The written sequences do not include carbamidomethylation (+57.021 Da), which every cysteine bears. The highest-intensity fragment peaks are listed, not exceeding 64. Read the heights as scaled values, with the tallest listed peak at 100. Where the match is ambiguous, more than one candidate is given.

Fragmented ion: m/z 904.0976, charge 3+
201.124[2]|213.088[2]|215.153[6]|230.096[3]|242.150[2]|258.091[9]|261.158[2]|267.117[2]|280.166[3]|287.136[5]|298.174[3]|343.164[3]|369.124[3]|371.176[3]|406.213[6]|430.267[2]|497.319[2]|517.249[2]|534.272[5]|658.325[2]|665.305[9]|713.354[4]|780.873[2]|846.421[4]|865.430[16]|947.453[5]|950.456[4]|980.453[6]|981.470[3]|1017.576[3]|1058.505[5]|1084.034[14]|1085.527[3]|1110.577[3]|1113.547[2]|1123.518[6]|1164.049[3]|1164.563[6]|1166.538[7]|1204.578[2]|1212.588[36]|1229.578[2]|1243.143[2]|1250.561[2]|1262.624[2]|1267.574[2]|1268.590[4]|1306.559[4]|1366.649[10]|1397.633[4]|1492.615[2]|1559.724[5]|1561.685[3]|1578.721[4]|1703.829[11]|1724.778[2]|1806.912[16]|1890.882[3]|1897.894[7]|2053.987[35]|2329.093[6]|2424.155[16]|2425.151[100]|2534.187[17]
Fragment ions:
406.21 → y3 +CVK
534.27 → y4 +Q
665.31 → y5 +M
865.43 → y7 +SI
980.45 → y8 +D
1166.54 → y9 +W
1267.57 → y10 +T
1366.65 → y11 +V
1578.72 → y13 +PD
1897.89 → y15 +YR
2053.99 → y17 +GV
1084.03 → y18²⁺ +L
1164.05 → y19²⁺ +C
2424.16 → y20 +P
1212.59 → y20²⁺
287.14 → b3 +SAQ
517.25 → y4-NH3
1250.56 → y10-NH3
1561.69 → y13-NH3
780.87 → y13-H2O²⁺
2534.19 → y21-H2O
713.35 → b13-H2O²⁺
201.12 → VT internal
213.09 → PD internal
230.10 → PC-CO internal
258.09 → PC internal
371.18 → PCL internal
Putative peptide: SAQPCLGVYRPDVTWDSIMQCVK
Conf.: 99%
Modified residues: only the fixed ones
Molecular formula: C117H184N32O36S3
Calculated mass: 2709.2713 Da
Precursor error: -0.1 ppm
Share of listed intensity explained: 49%
From protein: Gamma-interferon-inducible lysosomal thiol reductase (ifi30, Q5XJN2)
Location: 157-179
Measured neutral mass: 2709.271 Da
Stretches of unproven order: S1-Q3, G7-V8, Y9-R10, P11-D12, S17-I18, C21-K23

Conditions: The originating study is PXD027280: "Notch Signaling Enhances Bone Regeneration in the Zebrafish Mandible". Origin (species): Danio rerio. Conditions of this sample: material: regenerating mandible tissue. The digestion used trypsin. Data acquired on Q Exactive HF. Note that fragments of known charge are reported as if singly charged.